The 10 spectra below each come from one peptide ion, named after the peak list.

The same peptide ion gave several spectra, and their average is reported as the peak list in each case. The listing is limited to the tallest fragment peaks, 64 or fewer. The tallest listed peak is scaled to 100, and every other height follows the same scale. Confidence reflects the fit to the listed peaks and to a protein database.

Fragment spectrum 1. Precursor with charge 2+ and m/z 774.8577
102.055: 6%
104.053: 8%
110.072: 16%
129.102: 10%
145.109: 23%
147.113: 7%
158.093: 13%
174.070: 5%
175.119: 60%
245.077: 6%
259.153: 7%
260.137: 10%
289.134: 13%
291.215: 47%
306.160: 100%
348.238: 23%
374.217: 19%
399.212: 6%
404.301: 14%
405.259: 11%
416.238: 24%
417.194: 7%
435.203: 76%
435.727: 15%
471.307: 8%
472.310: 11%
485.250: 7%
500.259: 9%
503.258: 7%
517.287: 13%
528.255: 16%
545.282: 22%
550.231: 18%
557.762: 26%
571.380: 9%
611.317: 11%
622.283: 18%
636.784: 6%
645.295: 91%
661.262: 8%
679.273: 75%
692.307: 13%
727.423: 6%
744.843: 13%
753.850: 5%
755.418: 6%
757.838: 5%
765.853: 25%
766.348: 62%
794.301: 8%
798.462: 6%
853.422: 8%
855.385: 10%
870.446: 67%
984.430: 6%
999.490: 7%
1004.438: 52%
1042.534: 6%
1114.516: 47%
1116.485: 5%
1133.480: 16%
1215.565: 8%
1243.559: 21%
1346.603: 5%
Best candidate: [+144.1021]-DREPIDEDEMR (confidence 99%)
Calculated mass: 1547.7008 Da
Residues the ladder does not order: P4-I5
Interpreted peaks:
imm. E 102.055
imm. M 104.053
intact tag 145.109
y1-17 158.093
y1 175.119
internal DE 245.077
b1 260.137
y2-17 289.134
y2 306.160
b2-17 399.212
b2 416.238
y3-18 417.194
y3 435.203
b6^2 435.727
a3 517.287
b3-17 528.255
b3 545.282
y4 550.231
b8^2 557.762
b9^2 622.283
y10-17^2 636.784
y10^2 645.295
y5-18 661.262
y5 679.273
a5 727.423
b5 755.418
precursor-18^2 765.853
precursor-17^2 766.348
y6 794.301
b6-17 853.422
b6 870.446
b7 999.490
y8 1004.438
b8 1114.516
y9 1133.480
a9 1215.565
b9 1243.559

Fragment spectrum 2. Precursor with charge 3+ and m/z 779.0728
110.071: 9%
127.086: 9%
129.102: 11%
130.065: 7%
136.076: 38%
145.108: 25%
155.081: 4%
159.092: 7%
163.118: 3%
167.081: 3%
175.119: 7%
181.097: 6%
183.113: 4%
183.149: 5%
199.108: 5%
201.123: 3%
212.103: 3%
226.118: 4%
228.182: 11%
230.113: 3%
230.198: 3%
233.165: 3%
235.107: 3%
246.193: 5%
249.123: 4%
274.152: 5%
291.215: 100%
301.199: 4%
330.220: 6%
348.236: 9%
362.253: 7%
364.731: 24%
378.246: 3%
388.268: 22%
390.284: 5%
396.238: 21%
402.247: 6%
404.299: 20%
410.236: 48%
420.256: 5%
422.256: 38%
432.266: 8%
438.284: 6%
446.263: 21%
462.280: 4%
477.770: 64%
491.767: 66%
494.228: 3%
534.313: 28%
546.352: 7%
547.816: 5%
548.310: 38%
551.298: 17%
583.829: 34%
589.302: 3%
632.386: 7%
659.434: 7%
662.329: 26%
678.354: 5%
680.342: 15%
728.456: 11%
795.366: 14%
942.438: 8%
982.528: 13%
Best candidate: [+144.1021]-EK[+144.1021]LC[+57.0215]YIALNFDEEMK[+144.1021] (confidence 99%)
Calculated mass: 2334.1965 Da
Residues the ladder does not order: L8-N9
Interpreted peaks:
imm. Y 136.076
intact tag 145.108
b1 274.152
y1 291.215
b3^2 330.220
b4^2 410.236
y2 422.256
b5^2 491.767
b2 546.352
b6^2 548.310
y3 551.298
b7^2 583.829
b3 659.434
y4-18 662.329
y4 680.342
y5 795.366
y6 942.438
b5 982.528

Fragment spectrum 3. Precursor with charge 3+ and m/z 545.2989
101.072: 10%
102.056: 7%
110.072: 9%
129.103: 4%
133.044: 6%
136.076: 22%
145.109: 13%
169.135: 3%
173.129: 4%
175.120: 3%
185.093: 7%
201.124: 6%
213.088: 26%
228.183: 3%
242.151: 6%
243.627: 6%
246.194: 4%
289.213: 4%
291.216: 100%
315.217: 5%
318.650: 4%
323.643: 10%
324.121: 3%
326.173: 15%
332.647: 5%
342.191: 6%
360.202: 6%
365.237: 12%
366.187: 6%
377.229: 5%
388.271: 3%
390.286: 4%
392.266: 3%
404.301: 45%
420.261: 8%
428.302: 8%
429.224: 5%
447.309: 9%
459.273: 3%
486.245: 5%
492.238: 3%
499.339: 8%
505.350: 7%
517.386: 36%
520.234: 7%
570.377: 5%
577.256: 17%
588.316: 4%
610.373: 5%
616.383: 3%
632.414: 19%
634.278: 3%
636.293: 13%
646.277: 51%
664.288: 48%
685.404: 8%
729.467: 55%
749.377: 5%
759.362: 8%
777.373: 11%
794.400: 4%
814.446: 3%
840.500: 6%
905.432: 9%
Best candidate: [+144.1021]-AGSC[+57.0215]GSLQPDLIK[+144.1021] (confidence 99%)
Calculated mass: 1632.8749 Da
Residues the ladder does not order: A1-S3
Interpreted peaks:
imm. Q 101.072
imm. C(cam) 133.044
intact tag 145.109
internal SL-28 173.129
internal PD-28 185.093
internal SL 201.124
internal PD 213.088
internal LQ 242.151
y1 291.216
internal PDL 326.173
b3-18 342.191
b3 360.202
y5^2 365.237
y2 404.301
y6-18^2 420.261
a4 492.238
y3 517.386
b4 520.234
b5 577.256
y4 632.414
a6 636.293
b6-18 646.277
b6 664.288
y5 729.467
a7 749.377
b7-18 759.362
b7 777.373
y6-17 840.500
b8 905.432

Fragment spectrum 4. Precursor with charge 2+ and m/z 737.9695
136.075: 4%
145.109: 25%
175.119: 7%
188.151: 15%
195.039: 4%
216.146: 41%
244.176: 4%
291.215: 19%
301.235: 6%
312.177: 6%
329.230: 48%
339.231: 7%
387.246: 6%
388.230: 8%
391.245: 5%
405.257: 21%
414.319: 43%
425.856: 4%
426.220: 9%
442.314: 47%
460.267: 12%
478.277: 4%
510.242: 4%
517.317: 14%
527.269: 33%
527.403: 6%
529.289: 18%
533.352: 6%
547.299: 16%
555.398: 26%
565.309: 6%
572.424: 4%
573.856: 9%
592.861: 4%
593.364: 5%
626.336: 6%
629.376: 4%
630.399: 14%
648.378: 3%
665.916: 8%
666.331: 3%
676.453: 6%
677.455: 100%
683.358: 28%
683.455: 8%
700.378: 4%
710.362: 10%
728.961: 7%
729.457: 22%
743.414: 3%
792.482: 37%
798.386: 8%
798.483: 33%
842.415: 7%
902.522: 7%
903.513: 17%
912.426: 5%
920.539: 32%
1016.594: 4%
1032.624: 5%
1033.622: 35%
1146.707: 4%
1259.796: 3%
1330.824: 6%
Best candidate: [+144.1021]-ALILQDK[+144.1021]NK[+144.1021] (confidence 99%)
Calculated mass: 1473.9244 Da
Residues the ladder does not order: none
Interpreted peaks:
intact tag 145.109
a1 188.151
b1 216.146
y1 291.215
a2 301.235
b2 329.230
y2-18 387.246
y2-17 388.230
y2 405.257
a3 414.319
b3 442.314
y6^2 517.317
a4 527.403
b4 555.398
y7^2 573.856
b8^2 592.861
b8^2 M+1 593.364
internal LQDK[+144.1021] 629.376
y8^2 630.399
y3 677.455
b5 683.455
precursor-18^2 728.961
precursor-17^2 729.457
y4 792.482
b6 798.483
y5-18 902.522
y5-17 903.513
y5 920.539
y6-17 1016.594
y6 1033.622
y7 1146.707
y8 1259.796

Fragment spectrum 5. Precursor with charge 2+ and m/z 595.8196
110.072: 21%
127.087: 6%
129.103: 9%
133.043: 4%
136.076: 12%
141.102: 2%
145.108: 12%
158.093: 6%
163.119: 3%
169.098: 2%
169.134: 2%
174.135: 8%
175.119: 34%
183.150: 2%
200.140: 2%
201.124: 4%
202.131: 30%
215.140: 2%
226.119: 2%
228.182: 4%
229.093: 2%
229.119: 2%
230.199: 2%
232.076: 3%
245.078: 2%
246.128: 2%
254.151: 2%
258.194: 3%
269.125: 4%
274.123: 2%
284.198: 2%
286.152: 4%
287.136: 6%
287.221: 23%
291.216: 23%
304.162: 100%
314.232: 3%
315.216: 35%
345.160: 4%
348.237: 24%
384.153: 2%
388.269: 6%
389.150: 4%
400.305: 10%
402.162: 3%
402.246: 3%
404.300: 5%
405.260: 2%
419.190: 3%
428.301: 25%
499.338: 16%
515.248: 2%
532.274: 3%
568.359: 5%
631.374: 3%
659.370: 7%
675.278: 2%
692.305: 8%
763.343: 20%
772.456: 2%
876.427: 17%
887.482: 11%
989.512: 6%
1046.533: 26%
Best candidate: [+144.1021]-GILAC[+57.0215]LDER (confidence 99%)
Calculated mass: 1189.6247 Da
Residues the ladder does not order: none
Interpreted peaks:
imm. C(cam) 133.043
intact tag 145.108
y1-17 158.093
a1 174.135
y1 175.119
internal LD-28 201.124
b1 202.131
internal LD 229.119
internal AC[+57.0215] 232.076
internal DE 245.078
internal C[+57.0215]L-28 246.128
internal C[+57.0215]L 274.123
y2-18 286.152
y2-17 287.136
a2 287.221
y2 304.162
b2 315.216
internal LAC[+57.0215] 345.160
internal C[+57.0215]LD 389.150
a3 400.305
y3-17 402.162
y3 419.190
b3 428.301
b4 499.338
y4-17 515.248
y4 532.274
a5 631.374
b5 659.370
y5-17 675.278
y5 692.305
y6 763.343
b6 772.456
y7 876.427
b7 887.482
y8 989.512

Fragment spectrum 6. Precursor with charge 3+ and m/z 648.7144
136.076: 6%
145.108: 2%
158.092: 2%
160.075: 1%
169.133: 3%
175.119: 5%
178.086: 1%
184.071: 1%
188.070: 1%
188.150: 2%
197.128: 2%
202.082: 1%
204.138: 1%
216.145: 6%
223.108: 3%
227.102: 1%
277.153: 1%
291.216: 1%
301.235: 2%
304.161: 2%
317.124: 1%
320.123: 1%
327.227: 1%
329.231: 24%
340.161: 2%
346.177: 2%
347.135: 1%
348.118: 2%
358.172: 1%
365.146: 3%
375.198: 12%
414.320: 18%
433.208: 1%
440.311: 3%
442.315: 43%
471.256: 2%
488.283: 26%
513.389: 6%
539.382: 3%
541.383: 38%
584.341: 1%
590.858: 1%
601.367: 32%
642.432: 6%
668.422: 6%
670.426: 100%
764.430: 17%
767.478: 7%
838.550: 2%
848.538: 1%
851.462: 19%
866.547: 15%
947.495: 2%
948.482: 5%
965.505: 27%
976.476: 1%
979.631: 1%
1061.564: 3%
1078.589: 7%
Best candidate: [+144.1021]-ALLVEPVINSYLLAER (confidence 99%)
Calculated mass: 1943.1213 Da
Residues the ladder does not order: none
Interpreted peaks:
imm. Y 136.076
intact tag 145.108
y1-17 158.092
internal PV-28 169.133
y1 175.119
internal NS-18 184.071
a1 188.150
internal PV 197.128
internal NS 202.082
b1 216.145
internal EP 227.102
internal YL 277.153
a2 301.235
y2 304.161
b2 329.231
internal NSY-18 347.135
y3-17 358.172
internal NSY 365.146
y3 375.198
a3 414.320
b3 442.315
y4-17 471.256
y4 488.283
a4 513.389
b4 541.383
y5-17 584.341
y5 601.367
a5 642.432
b5 670.426
y6 764.430
b6 767.478
a7 838.550
b7-18 848.538
y7 851.462
b7 866.547
y8-18 947.495
y8-17 948.482
y8 965.505
b8 979.631
y9-17 1061.564
y9 1078.589

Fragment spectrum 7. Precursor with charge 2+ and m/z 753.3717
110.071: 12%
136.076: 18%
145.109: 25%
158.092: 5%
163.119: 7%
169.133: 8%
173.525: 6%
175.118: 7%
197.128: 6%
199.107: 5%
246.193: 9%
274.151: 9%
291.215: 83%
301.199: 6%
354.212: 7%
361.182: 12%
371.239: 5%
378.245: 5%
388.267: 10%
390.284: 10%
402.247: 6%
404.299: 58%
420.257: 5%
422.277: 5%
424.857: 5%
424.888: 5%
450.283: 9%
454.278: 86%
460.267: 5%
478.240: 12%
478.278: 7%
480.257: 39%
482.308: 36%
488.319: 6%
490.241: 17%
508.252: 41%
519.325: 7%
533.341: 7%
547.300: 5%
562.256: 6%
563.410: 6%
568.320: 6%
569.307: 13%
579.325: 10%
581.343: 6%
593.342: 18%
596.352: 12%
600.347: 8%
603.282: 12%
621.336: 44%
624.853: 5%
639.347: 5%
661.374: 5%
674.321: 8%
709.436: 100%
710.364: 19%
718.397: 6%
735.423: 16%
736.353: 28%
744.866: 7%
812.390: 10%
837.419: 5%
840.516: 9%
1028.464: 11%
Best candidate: [+144.1021]-FSVSENEDYK[+144.1021] (confidence 99%)
Calculated mass: 1504.7289 Da
Residues the ladder does not order: F1-V3, S4-E5, N6-E7
Interpreted peaks:
imm. Y 136.076
intact tag 145.109
y1 291.215
a3 450.283
y2 454.278
b3-18 460.267
b3 478.278
b4-18 547.300
y3 569.307
y5 812.390
y7 1028.464

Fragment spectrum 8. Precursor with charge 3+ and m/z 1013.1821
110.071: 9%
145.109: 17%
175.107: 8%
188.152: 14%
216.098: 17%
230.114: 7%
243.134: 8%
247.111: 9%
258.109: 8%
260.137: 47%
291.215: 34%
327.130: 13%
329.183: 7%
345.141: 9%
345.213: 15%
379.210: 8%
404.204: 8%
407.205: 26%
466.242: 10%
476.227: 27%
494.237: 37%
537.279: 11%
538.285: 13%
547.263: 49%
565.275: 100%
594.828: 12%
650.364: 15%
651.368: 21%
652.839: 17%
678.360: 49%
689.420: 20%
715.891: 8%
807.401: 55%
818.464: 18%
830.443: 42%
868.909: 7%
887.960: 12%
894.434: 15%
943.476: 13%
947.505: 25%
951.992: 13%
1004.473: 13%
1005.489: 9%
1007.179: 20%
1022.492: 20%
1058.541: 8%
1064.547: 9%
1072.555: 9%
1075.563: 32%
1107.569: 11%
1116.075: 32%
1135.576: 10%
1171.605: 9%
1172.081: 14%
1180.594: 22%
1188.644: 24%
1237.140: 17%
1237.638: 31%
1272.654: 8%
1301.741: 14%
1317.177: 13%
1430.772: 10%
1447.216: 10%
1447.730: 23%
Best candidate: [+144.1021]-DFSALESQLQDTQELLQEENRQK[+144.1021] (confidence 99%)
Calculated mass: 3036.5244 Da
Residues the ladder does not order: T12-Q13, N20-Q22
Interpreted peaks:
intact tag 145.109
internal SQ 216.098
internal TQ 230.114
internal LE 243.134
internal QE 258.109
b1 260.137
y1 291.215
internal ESQ-18 327.130
internal SQL 329.183
internal ESQ 345.141
y4^2 345.213
a2 379.210
b2 407.205
a3 466.242
b3-18 476.227
b3 494.237
a4 537.279
y7^2 538.285
b4-18 547.263
b4 565.275
y8^2 594.828
a5 650.364
y9^2 651.368
b5 678.360
y4 689.420
y10^2 715.891
b6 807.401
y5 818.464
y12^2 830.443
y13^2 887.960
b7 894.434
y14-17^2 943.476
y6 947.505
y14^2 951.992
b8-18 1004.473
b8-18 M+1 1005.489
precursor-18^3 1007.179
b8 1022.492
y7-17 1058.541
y16^2 1072.555
y7 1075.563
y17-17^2 1107.569
y17^2 1116.075
b9 1135.576
y18-17^2 1172.081
y18^2 1180.594
y8 1188.644
y19^2 1237.140
y19^2 M+1 1237.638
y20^2 1272.654
y9 1301.741
y10 1430.772

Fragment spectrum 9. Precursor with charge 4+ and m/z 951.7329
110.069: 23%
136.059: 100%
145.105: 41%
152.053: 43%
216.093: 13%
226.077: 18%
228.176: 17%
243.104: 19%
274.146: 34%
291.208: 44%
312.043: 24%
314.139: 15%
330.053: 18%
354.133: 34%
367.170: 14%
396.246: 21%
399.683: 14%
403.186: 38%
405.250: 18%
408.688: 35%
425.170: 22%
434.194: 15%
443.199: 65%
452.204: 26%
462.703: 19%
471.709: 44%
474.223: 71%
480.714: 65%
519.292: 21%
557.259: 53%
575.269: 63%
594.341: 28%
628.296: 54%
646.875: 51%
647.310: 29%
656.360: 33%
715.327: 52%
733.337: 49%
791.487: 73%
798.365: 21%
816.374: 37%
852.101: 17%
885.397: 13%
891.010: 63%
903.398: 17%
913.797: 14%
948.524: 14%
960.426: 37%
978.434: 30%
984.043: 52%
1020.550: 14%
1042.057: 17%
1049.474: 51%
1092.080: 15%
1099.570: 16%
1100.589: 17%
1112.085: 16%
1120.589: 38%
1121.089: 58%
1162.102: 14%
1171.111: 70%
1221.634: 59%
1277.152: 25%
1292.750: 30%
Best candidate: [+144.1021]-EEATASTSGAANQTTGTDADK[+144.1021]TDK[+144.1021]NDK[+144.1021]NNK[+144.1021] (confidence 99%)
Calculated mass: 3802.9026 Da
Residues the ladder does not order: A5-S6, T7-G9, A11-Q13, T17-D18, K21-D23, N25-D26
Interpreted peaks:
intact tag 145.105
internal SGA 216.093
internal NQ 243.104
b1 274.146
y1 291.208
internal ANQ 314.139
y4^2 396.246
b2 403.186
y2 405.250
b3 474.223
y3 519.292
b4-18 557.259
b4 575.269
y10^3 594.341
b5-18 628.296
y7^2 646.875
y12^3 656.360
b6-18 715.327
b6 733.337
y4 791.487
b7-18 816.374
y10^2 891.010
b8-18 903.398
y11^2 948.524
b9-18 960.426
b9 978.434
y12^2 984.043
y6 1020.550
b10 1049.474
y14^2 1092.080
y15-17^2 1112.085
y15^2 1120.589
y15^2 M+1 1121.089
y16-18^2 1162.102
y16^2 1171.111
y17^2 1221.634
y18-17^2 1277.152
y7 1292.750

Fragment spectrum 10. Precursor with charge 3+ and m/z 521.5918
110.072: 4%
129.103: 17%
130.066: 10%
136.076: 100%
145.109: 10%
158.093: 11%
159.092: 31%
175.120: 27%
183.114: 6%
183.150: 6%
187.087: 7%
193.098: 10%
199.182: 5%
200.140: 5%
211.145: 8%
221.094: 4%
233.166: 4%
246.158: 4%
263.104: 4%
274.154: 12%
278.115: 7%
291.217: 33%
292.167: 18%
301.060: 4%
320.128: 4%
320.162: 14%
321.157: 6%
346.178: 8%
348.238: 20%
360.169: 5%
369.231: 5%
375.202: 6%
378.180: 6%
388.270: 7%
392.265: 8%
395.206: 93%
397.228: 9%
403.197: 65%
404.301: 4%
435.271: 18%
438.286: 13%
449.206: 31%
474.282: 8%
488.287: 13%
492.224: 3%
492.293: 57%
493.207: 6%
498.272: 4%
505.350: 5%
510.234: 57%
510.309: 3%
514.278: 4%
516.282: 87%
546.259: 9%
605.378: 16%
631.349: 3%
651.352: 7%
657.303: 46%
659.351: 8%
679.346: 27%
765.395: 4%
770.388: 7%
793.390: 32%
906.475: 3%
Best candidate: [+144.1021]-EEIYNLFDGYR (confidence 99%)
Calculated mass: 1561.7535 Da
Residues the ladder does not order: G9-Y10
Interpreted peaks:
imm. Y 136.076
intact tag 145.109
y1-17 158.093
y1 175.120
internal GY-28 193.098
internal GY 221.094
a1 246.158
internal FD 263.104
b1 274.154
internal YN 278.115
internal FDG 320.128
y2-17 321.157
a2 375.202
y3-17 378.180
y3 395.206
b2 403.197
a3 488.287
y4-18 492.224
y4-17 493.207
b3-18 498.272
y4 510.234
b3 516.282
a4 651.352
y5 657.303
b4 679.346
a5 765.395
y6 770.388
b5 793.390
b6 906.475

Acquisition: The sample was prepared from Plasmodium falciparum. The experiment used HCD for fragmentation.